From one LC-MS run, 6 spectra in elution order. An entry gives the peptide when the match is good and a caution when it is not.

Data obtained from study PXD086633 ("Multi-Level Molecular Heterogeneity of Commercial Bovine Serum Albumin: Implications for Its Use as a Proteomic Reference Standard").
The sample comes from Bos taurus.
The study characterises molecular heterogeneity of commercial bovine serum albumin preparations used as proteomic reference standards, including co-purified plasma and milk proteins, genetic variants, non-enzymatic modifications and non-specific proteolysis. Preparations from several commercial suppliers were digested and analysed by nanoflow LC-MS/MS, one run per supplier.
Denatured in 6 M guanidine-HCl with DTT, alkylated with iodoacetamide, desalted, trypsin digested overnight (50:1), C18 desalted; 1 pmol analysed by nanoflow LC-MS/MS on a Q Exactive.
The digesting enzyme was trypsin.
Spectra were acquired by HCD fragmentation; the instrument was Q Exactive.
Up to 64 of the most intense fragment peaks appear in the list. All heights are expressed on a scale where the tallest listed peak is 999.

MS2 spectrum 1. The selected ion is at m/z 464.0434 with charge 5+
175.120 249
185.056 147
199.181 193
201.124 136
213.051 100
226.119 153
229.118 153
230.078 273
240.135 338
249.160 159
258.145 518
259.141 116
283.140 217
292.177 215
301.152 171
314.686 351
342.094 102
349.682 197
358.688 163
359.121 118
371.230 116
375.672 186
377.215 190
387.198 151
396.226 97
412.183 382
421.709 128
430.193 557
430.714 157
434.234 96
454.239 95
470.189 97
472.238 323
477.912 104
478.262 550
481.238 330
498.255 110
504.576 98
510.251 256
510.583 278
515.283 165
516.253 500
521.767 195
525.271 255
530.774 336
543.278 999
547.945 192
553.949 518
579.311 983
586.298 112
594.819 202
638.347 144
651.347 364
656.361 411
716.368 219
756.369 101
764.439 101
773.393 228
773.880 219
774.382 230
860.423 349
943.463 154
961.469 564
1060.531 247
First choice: GDKELLIDNEKVTSGHTTTTR at M+1 95%
Explained intensity: 78% | Protein: Fibrinogen alpha chain (FGA, P02672)
Annotation: y1 +R (175.120), y3 +TT (377.215), y4 +T (478.262), y5 +T (579.311), y6 +H (716.368), y6(2+) (358.688), y7 +G (773.393), y7(2+) (387.198), y8 +S (860.423), y8(2+) (430.714), y9 +T (961.469), y9(2+) (481.238), y10 +V (1060.531), y10(2+) (530.774), y11(2+) +K (594.819), y13(3+) +NE (477.912), y14(2+) +D (773.880), y14(3+) (516.253), y15(3+) +I (553.949), b3 +GDK (301.152), b4 +E (430.193), b5 +L (543.278), b6 +L (656.361), y2-NH3 (259.141), y6-H2O(2+) (349.682), y7-NH3 (756.369), y8-H2O(2+) (421.709), y9-H2O (943.463), y9-H2O(2+) (472.238), y10-H2O(2+) (521.767), b3-H2O (283.140), b4-H2O (412.183), b5-H2O (525.271), b6-H2O (638.347), a5 (515.283), internal VT (201.124), internal ID (229.118), internal DN (230.078), internal KE-H2O (240.135), internal KE (258.145), internal DNE (359.121), internal KEL (371.230), y14(2+) M+1 (774.382)

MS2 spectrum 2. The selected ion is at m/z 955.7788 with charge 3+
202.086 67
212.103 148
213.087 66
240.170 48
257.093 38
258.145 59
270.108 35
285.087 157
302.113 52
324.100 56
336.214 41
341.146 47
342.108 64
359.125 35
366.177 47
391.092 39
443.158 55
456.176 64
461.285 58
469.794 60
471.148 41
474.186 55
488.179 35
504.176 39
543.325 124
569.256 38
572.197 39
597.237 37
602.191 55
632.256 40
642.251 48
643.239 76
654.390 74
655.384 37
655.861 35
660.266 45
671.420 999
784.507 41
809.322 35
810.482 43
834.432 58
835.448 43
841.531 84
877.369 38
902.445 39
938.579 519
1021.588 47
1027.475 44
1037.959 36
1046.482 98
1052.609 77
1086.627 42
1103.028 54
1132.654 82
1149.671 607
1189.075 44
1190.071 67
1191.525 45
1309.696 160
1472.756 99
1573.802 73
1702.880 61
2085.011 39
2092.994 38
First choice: WDGETAIC[Carbamidomethyl]DDGATYC[Carbamidomethyl]PNPGIPLGTRK at M+1 99%
Explained intensity: 66% | Protein: Complement factor B (CFB, P81187)
Annotation: y4 (461.285), y6 +PL (671.420), y6(2+) (336.214), y7 +I (784.507), y8 +G (841.531), y9 +P (938.579), y9(2+) (469.794), y10 +N (1052.609), y11 +P (1149.671), y12 +C[Carbamidomethyl] (1309.696), y13 +Y (1472.756), y14 +T (1573.802), y19(2+) (1046.482), y20(2+) +I (1103.028), y22(2+) +TA (1189.075), b2 +WD (302.113), b4 +GE (488.179), b6 +TA (660.266), y6-NH3 (654.390), y11-NH3 (1132.654), y19-NH3(2+) (1037.959), b6-H2O (642.251), internal PN (212.103), internal YC[Carbamidomethyl] (324.100), internal PNPG (366.177), internal C[Carbamidomethyl]DD (391.092), internal IC[Carbamidomethyl]DD (504.176)

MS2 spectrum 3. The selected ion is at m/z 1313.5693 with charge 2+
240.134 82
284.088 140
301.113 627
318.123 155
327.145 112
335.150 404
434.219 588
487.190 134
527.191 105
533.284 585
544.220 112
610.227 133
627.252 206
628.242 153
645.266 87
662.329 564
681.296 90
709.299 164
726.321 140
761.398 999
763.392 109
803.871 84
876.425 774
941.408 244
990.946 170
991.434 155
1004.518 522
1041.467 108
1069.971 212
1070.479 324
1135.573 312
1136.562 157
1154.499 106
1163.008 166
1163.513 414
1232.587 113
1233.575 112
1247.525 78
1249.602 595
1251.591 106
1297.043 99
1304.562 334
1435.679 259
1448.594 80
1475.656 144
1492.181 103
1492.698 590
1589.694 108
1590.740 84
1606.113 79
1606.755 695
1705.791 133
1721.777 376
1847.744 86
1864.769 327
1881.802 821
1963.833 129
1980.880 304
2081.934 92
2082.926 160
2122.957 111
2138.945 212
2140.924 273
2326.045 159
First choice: NGEWGTVC[Carbamidomethyl]DNGWNMKDVEVVC[Carbamidomethyl]R at M+1 99%
Explained intensity: 86% | Protein: CD5 molecule like (CD5L, A6QNW7)
Annotation: y2 +C[Carbamidomethyl]R (335.150), y3 +V (434.219), y4 +V (533.284), y5 +E (662.329), y6 +V (761.398), y7 +D (876.425), y8 +K (1004.518), y9 +M (1135.573), y10 +N (1249.602), y11 +W (1435.679), y12 +G (1492.698), y13 +N (1606.755), y13(2+) (803.871), y14 +D (1721.777), y15 +C[Carbamidomethyl] (1881.802), y15(2+) (941.408), y16 +V (1980.880), y16(2+) (990.946), y17 +T (2081.934), y17(2+) (1041.467), y18 +G (2138.945), y18(2+) (1069.971), y19(2+) +W (1163.008), b3 +NGE (301.113), b4 +W (487.190), b5 +G (544.220), b6 +T (645.266), b16 (1864.769), b17 +V (1963.833), y2-NH3 (318.123), y10-NH3 (1232.587), y12-NH3 (1475.656), y13-NH3 (1589.694), y19-NH3(2+) (1154.499), y21-NH3(2+) (1247.525), b3-NH3 (284.088), b5-NH3 (527.191), b6-H2O (627.252), b6-NH3 (628.242), b7-H2O (726.321), b16-NH3 (1847.744), prec-NH3(2+) (1304.562), y18(2+) M+1 (1070.479), y19(2+) M+1 (1163.513), y17 M+1 (2082.926)

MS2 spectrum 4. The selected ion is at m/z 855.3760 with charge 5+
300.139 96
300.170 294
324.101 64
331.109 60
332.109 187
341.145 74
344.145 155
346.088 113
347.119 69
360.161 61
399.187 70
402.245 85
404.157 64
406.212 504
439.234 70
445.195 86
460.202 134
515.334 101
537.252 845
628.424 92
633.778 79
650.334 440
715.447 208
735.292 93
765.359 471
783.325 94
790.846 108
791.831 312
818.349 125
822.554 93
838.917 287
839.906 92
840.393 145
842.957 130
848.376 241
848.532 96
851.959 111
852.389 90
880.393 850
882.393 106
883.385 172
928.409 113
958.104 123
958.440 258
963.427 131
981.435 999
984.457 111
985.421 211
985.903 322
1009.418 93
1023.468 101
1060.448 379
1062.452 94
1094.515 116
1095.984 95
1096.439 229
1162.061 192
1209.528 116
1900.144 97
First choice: IWC[Carbamidomethyl]KDDQNPHSSNIC[Carbamidomethyl]NISC[Carbamidomethyl]DKFLDDDLTDDIMC[Carbamidomethyl]VK at M+1 65%; IWC[Carbamidomethyl]KDDQNPHSSNIC[Carbamidomethyl]N[Deamidated]ISC[Carbamidomethyl]DKFLDDDLTDDIMC[Carbamidomethyl]VK 20%
Annotation (top candidate): y3 +C[Carbamidomethyl]VK (406.212), y4 +M (537.252), y5 +I (650.334), y6 +D (765.359), y7 +D (880.393), y8 +T (981.435), y9 +L (1094.515), y10 +D (1209.528), b2 +IW (300.170), b3 +C[Carbamidomethyl] (460.202), b6 +KDD (818.349), b8 +QN (1060.448), b13(2+) (791.831), b14(2+) +I (848.376), b15(2+) +C[Carbamidomethyl] (928.409), b16(2+) +N (985.421), y8-H2O (963.427), b13-NH3(2+) (783.325), internal TDD (332.109), internal LDD (344.145), internal DDD (346.088), internal WC[Carbamidomethyl] (347.119), internal DIM (360.161), internal C[Carbamidomethyl]KD (404.157), internal DDLT (445.195)

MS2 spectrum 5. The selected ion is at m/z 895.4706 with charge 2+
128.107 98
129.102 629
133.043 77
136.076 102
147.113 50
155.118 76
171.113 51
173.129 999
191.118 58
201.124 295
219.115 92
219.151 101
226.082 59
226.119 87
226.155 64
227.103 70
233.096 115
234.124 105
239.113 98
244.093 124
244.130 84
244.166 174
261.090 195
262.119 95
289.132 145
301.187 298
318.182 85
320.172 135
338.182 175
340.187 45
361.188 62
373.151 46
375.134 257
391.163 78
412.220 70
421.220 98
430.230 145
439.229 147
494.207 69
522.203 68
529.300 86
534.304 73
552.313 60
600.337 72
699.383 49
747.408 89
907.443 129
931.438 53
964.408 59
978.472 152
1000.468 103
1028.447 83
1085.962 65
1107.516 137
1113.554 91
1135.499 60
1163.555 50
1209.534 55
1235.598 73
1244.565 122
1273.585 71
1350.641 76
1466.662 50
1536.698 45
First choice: SLHTLFGDELC[Carbamidomethyl]KVASL 99%
Error: +10.4 ppm | Explained intensity: 32% | Protein: Albumin (ALB, P02769) | Peptide ends: one end was not made by the enzyme
Annotation: b2 +SL (201.124), b3 +H (338.182), b4 +T (439.229), b5 +L (552.313), b6 +F (699.383), b9 +GDE (1000.468), b10 +L (1113.554), b11 +C[Carbamidomethyl] (1273.585), b3-H2O (320.172), b4-H2O (421.220), b5-H2O (534.304), a2 (173.129), internal LFG (318.182), imm C(cam) (133.043)

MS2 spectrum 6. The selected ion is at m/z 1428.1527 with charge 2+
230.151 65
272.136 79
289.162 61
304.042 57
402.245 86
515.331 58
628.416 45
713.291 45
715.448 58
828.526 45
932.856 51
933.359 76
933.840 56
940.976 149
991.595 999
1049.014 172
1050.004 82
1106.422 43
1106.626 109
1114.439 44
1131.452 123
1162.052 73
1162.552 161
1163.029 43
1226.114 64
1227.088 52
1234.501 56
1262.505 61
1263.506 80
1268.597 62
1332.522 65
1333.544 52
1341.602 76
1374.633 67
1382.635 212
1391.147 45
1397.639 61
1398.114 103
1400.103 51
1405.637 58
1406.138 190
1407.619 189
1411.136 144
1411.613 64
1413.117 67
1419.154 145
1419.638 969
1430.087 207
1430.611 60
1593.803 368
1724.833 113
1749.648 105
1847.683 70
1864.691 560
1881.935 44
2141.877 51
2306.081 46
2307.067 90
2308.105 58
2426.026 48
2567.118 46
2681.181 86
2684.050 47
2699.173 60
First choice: C[Pyro-carbamidomethyl]C[Carbamidomethyl]TKPESERMPC[Carbamidomethyl]TEDYLSLILNR 90%
Error: +5.3 ppm | Explained intensity: 69% | Protein: Albumin (ALB, P02769)
Annotation: y2 +NR (289.162), y3 +L (402.245), y4 +I (515.331), y5 +L (628.416), y6 +S (715.448), y7 +L (828.526), y8 +Y (991.595), y9 +D (1106.626), y13 (1593.803), y14 +M (1724.833), y15(2+) +R (940.976), y17(2+) +SE (1049.014), y19(2+) +PE (1162.052), y20(2+) +K (1226.114), b2 +C[Pyro-carbamidomethyl]C[Carbamidomethyl] (304.042), b9 (1131.452), b10 +M (1262.505), b14 (1749.648), b15 +D (1864.691), b15(2+) (932.856), b18(2+) +YLS (1114.439), b21 +LIL (2567.118), b22 +N (2681.181), y2-NH3 (272.136), y19-NH3 (2306.081), b15-NH3 (1847.683), a10 (1234.501), prec-H2O(2+) (1419.154), prec-NH3(2+) (1419.638), internal TK (230.151), b15(2+) M+1 (933.359), y19(2+) M+1 (1162.552), b10 M+1 (1263.506), y19-NH3 M+1 (2307.067)